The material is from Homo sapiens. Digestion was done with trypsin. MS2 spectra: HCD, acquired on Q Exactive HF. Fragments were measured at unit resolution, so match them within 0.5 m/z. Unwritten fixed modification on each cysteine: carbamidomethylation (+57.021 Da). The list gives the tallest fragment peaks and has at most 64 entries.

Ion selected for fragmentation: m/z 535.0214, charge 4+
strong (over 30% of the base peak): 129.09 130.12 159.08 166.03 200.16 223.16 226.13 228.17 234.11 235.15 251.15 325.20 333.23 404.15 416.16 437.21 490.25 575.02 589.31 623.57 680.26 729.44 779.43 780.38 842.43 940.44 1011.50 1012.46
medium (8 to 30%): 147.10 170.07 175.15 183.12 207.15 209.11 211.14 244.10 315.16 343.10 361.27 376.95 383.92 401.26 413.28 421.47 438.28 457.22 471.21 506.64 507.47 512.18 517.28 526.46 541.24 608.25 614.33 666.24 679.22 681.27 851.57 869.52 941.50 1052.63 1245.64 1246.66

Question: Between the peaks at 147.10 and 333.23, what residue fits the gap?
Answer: The interval measures 186.13 and matches tryptophan (W), residue mass 186.08.

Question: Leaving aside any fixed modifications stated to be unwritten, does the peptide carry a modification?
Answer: No.

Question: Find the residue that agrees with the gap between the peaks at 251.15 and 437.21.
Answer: The difference is 186.06, which corresponds to tryptophan (W), residue mass 186.08.

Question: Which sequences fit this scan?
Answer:
* LHWGGEVIPHAAAQEHAWK: 99%

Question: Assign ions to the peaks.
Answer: 129.09 -> y1-H2O, 147.10 -> y1, 159.08 -> W immonium, 223.16 -> a2, 251.15 -> b2, 315.16 -> y2-H2O, 333.23 -> y2, 383.92 -> y10+++, 404.15 -> y3, 416.16 -> y11+++, 437.21 -> b3, 490.25 -> b14+++, 506.64 -> y9++, 541.24 -> y4, 575.02 -> y10++, 614.33 -> y11-H2O++, 623.57 -> y11++, 680.26 -> b6 or y12++, 729.44 -> y13++, 779.43 -> b7, 869.52 -> y7, 940.44 -> y8, 941.50 -> y8 iso1, 1011.50 -> y9, 1245.64 -> y11, 1246.66 -> y11 iso1

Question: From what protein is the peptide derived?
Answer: Bile acid-CoA:amino acid N-acyltransferase (BAAT, Q14032), residues 382 to 400.

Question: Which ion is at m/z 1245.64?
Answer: Ion y11 is the peak at m/z 1245.64: the last 11 residues (PHAAAQEHAWK), charge 1+.

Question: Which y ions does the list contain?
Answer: y1, y2, y3, y4, y7, y8, y9, y10, y11 and y13.